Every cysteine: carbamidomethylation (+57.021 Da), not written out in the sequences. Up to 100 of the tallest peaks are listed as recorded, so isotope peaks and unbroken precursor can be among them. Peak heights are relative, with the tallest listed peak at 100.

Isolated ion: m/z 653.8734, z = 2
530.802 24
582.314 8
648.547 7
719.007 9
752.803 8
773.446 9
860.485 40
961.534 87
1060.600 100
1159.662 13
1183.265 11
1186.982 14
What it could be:
1. FVVTSNGDVLKK, fairly confident
PTMs: none
Chemical formula: C59H99N15O18
Precursor error: +2.3 ppm
Precursor neutral mass: 1305.732 Da
Explained peaks: 530.802 -> y10(2+), 773.446 -> y7, 860.485 -> y8, 961.534 -> y9, 1060.600 -> y10, 1159.662 -> y11

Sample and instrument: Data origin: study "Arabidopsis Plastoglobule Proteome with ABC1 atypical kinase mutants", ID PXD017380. The sample was sourced from Arabidopsis thaliana. Digestion enzyme: trypsin. Data acquired on Q Exactive.